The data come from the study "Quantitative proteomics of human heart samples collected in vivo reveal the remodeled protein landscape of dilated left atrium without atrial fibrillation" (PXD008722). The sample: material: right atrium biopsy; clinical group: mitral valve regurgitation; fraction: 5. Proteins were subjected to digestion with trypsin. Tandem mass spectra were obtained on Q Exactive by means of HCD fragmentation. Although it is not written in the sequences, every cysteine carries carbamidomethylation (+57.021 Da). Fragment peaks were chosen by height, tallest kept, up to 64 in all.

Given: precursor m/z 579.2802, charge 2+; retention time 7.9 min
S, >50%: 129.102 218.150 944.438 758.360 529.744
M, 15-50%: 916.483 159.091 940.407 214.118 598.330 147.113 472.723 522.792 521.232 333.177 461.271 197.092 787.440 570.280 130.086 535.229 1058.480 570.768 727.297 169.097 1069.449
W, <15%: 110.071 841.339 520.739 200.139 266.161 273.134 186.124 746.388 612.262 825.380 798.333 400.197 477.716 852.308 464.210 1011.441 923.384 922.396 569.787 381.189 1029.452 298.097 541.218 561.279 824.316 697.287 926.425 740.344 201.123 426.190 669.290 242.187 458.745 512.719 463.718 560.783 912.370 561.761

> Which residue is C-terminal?
Lysine, K.

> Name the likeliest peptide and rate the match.
VNWCHKDAK - 0.99

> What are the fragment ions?
110.07 = H immonium, 129.10 = y1-H2O, 130.09 = y1-NH3, 147.11 = y1, 159.09 = W immonium, 186.12 = a2, 197.09 = b2-NH3, 200.14 = y2-H2O, 201.12 = y2-NH3, 214.12 = b2, 218.15 = y2, 266.16 = internal-HK, 298.10 = internal-CH, 333.18 = y3, 381.19 = internal-HKD, 400.20 = b3, 426.19 = internal-CHK, 461.27 = y4, 463.72 = y7-H2O++, 464.21 = y7-NH3++, 472.72 = y7++, 520.74 = y8-H2O++, 521.23 = y8-NH3++, 529.74 = y8++, 541.22 = internal-CHKD, 570.77 = p-NH3++, 598.33 = y5, 669.29 = a5, 697.29 = b5, 740.34 = y6-H2O, 758.36 = y6, 825.38 = b6, 922.40 = b7-H2O, 923.38 = b7-NH3, 926.43 = y7-H2O, 940.41 = b7, 944.44 = y7, 1011.44 = b8, 1058.48 = y8